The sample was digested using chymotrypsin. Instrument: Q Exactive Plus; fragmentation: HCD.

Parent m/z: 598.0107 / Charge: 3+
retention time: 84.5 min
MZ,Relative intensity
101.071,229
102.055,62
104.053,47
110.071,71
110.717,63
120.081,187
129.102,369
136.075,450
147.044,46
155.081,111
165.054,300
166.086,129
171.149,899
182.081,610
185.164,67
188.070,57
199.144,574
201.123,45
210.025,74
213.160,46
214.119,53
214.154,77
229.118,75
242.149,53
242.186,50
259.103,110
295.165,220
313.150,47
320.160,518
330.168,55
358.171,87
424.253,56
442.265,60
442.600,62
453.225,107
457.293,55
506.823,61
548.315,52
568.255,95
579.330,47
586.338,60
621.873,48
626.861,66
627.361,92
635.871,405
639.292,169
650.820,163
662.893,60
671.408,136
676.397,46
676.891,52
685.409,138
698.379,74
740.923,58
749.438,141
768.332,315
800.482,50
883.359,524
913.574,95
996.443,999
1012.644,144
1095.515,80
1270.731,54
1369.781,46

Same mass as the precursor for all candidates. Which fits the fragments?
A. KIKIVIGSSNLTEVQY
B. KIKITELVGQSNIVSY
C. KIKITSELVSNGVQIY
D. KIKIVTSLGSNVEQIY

Answer: C

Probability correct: 99%
Peaks accounted for:
182.08 y1
136.08 Imm-Y
635.87 b12++
101.07 Imm-Q
295.17 y2
1012.64 b9
749.44 b14++
685.41 b13++
259.10 internal-SNG
913.57 b8
627.36 b12-NH3++
358.17 internal-VSNG
626.86 b12-H2O++
102.06 Imm-E
506.82 b9++
740.92 b14-NH3++
457.29 b8++
330.17 internal-SEL
1270.73 b12
676.89 b13-NH3++
242.19 b2
800.48 b7
676.40 b13-H2O++
1369.78 b13